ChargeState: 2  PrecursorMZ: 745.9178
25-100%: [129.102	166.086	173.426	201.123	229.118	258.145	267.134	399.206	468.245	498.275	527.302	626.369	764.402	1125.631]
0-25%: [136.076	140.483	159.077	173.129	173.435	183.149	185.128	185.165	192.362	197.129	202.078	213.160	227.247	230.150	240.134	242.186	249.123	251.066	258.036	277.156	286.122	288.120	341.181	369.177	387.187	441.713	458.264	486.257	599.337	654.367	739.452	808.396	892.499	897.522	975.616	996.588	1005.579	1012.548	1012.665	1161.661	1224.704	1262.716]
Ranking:
* VETGVLKPGMLVTF | 99%
Modified residues: none; Precursor mass error: -0.3 ppm; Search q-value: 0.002; Termini: one end was not made by the enzyme; Order taken from the database: V1-E2, P8-M10
Explained peaks:
* 159.077 = int(TG)
* 166.086 = y1
* 185.165 = int(VL-CO)
* 201.123 = a2
* 213.160 = int(VL)
* 229.118 = b2
* 240.134 = int(TGV-H2O)
* 242.186 = int(LK)
* 249.123 = y2-H2O
* 258.145 = int(TGV)
* 267.134 = y2
* 286.122 = int(PGM)
* 288.120 = int(ETG)
* 369.177 = b4-H2O
* 387.187 = b4
* 399.206 = int(PGML)
* 458.264 = a5
* 468.245 = b5-H2O
* 486.257 = b5
* 498.275 = int(PGMLV)
* 599.337 = b6
* 654.367 = b13-H2O^2
* 764.402 = y7
* 892.499 = y8
* 1005.579 = y9
* 1012.548 = b10
* 1125.631 = b11
* 1161.661 = y11
* 1224.704 = b12
* 1262.716 = y12

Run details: Proteins were cut into peptides with trypsin. Acquired on Orbitrap Fusion with HCD.